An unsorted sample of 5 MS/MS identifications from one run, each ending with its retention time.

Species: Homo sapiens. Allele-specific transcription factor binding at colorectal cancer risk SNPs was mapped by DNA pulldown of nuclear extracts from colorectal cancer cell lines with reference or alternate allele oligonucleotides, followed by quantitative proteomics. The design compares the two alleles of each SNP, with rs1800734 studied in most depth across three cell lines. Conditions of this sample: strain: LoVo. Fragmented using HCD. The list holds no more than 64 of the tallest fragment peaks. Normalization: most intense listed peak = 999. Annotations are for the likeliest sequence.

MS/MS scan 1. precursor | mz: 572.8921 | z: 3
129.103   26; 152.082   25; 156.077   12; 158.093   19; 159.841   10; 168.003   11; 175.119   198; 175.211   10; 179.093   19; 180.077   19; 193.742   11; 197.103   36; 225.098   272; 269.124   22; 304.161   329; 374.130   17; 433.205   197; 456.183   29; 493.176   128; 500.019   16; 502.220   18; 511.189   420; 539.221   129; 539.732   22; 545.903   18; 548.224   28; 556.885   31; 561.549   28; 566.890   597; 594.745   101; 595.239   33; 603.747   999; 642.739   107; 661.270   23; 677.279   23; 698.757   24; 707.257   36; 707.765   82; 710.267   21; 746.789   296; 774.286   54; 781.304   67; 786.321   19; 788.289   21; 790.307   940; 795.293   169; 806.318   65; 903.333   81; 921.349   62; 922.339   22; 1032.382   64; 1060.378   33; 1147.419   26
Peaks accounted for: y1-NH3 at 158.093 | y1 at 175.119 | a2 at 197.103 | b2 at 225.098 | y2 at 304.161 | internal SGND at 374.130 | y3 at 433.205 | b8^2 at 456.183 | b5-H2O at 493.176 | b5 at 511.189 | y8^2 at 539.221 | y4 at 548.224 | prec-H2O^3 at 566.890 | y9-H2O^2 at 594.745 | y9-NH3^2 at 595.239 | y9^2 at 603.747 | b11^2 at 642.739 | y10^2 at 661.270 | y5 at 677.279 | b12-NH3^2 at 698.757 | b12^2 at 707.257 | y12^2 at 746.789 | y13-H2O^2 at 781.304 | y13^2 at 790.307 | y6 at 806.318 | y7-H2O at 903.333 | y7 at 921.349
Top hit: HSGNDERDEEDEER
Chance of being right: 90%
tR = 7.2 min

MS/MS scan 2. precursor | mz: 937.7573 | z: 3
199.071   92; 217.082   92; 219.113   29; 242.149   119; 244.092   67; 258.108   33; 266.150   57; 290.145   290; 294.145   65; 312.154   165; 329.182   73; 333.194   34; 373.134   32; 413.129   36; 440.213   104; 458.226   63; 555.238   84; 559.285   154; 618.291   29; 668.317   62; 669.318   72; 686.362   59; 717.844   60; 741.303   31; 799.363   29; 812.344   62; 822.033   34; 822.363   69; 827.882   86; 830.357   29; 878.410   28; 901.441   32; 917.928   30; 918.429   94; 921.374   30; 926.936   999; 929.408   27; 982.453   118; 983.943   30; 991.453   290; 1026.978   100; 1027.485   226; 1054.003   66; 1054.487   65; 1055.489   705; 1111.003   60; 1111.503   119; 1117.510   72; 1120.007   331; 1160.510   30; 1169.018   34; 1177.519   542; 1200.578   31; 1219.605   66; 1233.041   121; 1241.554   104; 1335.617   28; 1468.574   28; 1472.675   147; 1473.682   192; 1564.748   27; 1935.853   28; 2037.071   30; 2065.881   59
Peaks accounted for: b2-H2O at 199.071 | b2 at 217.082 | internal LQ at 242.149 | internal QD at 244.092 | internal EGA at 258.108 | y2 at 290.145 | b3-H2O at 312.154 | internal SLQ at 329.182 | internal QDE at 373.134 | b4-H2O at 440.213 | b4 at 458.226 | b5-H2O at 555.238 | y13^2 at 717.844 | b7-H2O at 741.303 | b8-H2O at 812.344 | y15^2 at 827.882 | b8 at 830.357 | y16^2 at 878.410 | y17-H2O^2 at 917.928 | y17-NH3^2 at 918.429 | y17^2 at 926.936 | y18-H2O^2 at 982.453 | y18^2 at 991.453 | y19^2 at 1026.978 | y19^2 M+1 at 1027.485 | y20^2 at 1055.489 | y21-H2O^2 at 1111.003 | y21-NH3^2 at 1111.503 | y21^2 at 1120.007 | y22-NH3^2 at 1169.018 | y22^2 at 1177.519 | y23-NH3^2 at 1233.041 | y23^2 at 1241.554
Top hit: ESLQDEGAEPTGYSAELSSEGIRDDR
Chance of being right: 99%
tR = 68.1 min

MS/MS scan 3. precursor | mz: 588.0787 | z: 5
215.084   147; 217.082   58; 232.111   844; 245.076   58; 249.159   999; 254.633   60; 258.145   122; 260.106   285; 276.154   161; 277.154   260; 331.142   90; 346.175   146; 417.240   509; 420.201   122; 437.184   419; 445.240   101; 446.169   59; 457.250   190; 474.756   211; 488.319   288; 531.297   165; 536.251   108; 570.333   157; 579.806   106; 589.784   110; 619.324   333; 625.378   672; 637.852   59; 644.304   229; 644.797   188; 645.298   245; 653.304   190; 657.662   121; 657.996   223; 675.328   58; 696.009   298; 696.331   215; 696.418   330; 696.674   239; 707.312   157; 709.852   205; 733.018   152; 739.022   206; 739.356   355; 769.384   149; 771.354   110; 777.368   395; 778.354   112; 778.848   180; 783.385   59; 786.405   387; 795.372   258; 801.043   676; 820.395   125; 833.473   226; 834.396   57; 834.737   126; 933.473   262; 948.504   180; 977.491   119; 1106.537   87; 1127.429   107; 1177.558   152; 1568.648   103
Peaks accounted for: internal DE-CO at 217.082 | internal C[+57.0215]V-CO at 232.111 | internal DE at 245.076 | a2 at 249.159 | internal C[+57.0215]V at 260.106 | b2 at 277.154 | internal C[+57.0215]VA at 331.142 | y7^2 at 417.240 | b3 at 437.184 | internal C[+57.0215]VAD at 446.169 | y8^2 at 474.756 | y4 at 488.319 | y9^2 at 531.297 | b4 at 536.251 | y10-NH3^2 at 579.806 | y15^3 at 619.324 | y5 at 625.378 | y11^2 at 637.852 | y16^3 at 657.662 | y16^3 M+1 at 657.996 | y17^3 at 696.009 | y6 at 696.418 | y18^3 at 739.022 | y18^3 M+1 at 739.356 | y19^3 at 777.368 | y20^3 at 801.043 | y7 at 833.473 | y8 at 948.504
Top hit: YIC[+57.0215]VADEDDYRDFVNLDHAHSLLR
Chance of being right: 99%
tR = 125.8 min

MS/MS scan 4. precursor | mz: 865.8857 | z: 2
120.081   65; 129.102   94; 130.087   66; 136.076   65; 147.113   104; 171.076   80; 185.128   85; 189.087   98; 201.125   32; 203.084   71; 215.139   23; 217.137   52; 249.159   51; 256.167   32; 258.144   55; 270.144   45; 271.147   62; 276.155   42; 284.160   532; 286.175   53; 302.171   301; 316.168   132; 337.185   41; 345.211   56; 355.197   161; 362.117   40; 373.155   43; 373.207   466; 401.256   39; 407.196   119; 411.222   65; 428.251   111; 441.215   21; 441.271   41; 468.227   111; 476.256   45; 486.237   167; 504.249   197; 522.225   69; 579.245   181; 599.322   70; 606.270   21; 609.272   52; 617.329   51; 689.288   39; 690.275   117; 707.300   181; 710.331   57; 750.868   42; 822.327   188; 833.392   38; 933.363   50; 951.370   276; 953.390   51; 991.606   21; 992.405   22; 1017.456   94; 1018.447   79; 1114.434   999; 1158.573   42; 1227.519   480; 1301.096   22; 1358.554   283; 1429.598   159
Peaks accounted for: y1-H2O at 129.102 | y1-NH3 at 130.087 | immonium Y at 136.076 | y1 at 147.113 | b2-H2O at 171.076 | internal LA at 185.128 | b2 at 189.087 | internal AM at 203.084 | internal TL at 215.139 | y2-H2O at 258.144 | y2 at 276.155 | b3-H2O at 284.160 | internal TLA at 286.175 | b3 at 302.171 | internal LAM at 316.168 | a4 at 345.211 | b4-H2O at 355.197 | b4 at 373.207 | y3 at 407.196 | a5 at 476.256 | b5-H2O at 486.237 | b5 at 504.249 | y4 at 522.225 | y5 at 579.245 | b6-H2O at 599.322 | b6 at 617.329 | y6-H2O at 689.288 | y6-NH3 at 690.275 | y6 at 707.300 | y7 at 822.327 | y8-H2O at 933.363 | y8 at 951.370 | y9 at 1114.434 | y10 at 1227.519 | y11 at 1358.554 | y12 at 1429.598
Top hit: STLAMIYEDQGDMEK
Chance of being right: 99%
tR = 79.5 min

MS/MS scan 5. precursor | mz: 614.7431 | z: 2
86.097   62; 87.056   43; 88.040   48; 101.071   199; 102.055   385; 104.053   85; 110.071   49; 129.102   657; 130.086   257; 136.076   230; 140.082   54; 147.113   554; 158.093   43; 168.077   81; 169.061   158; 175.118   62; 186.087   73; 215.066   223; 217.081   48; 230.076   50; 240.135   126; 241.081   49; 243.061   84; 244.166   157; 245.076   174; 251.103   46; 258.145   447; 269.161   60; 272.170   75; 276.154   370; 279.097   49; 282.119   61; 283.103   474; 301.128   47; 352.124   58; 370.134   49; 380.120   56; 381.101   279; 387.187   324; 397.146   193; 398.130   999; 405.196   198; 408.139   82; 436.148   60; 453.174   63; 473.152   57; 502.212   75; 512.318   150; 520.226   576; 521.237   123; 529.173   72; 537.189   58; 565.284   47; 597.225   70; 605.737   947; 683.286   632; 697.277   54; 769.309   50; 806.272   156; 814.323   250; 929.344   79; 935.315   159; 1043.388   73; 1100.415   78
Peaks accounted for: immonium N at 87.056 | immonium D at 88.040 | a1 at 101.071 | immonium E at 102.055 | immonium M at 104.053 | y1-H2O at 129.102 | y1-NH3 at 130.086 | immonium Y at 136.076 | y1 at 147.113 | a2 at 158.093 | b2-H2O at 168.077 | b2-NH3 at 169.061 | b2 at 186.087 | internal DE-CO at 217.081 | internal ND at 230.076 | internal DE at 245.076 | internal YD-CO at 251.103 | y2-H2O at 258.145 | y2 at 276.154 | internal YD at 279.097 | b3-H2O at 282.119 | b3-NH3 at 283.103 | y3-H2O at 387.187 | b4-H2O at 397.146 | b4-NH3 at 398.130 | y3 at 405.196 | internal YDE at 408.139 | y4-H2O at 502.212 | y4 at 520.226 | b5-NH3 at 529.173 | prec-H2O^2 at 605.737 | y5 at 683.286 | b7-H2O at 806.272 | y6 at 814.323 | y7 at 929.344 | b8-H2O at 935.315 | y8 at 1043.388 | y9 at 1100.415
Top hit: QGNDMYDEEK
Chance of being right: 99%
tR = 15.5 min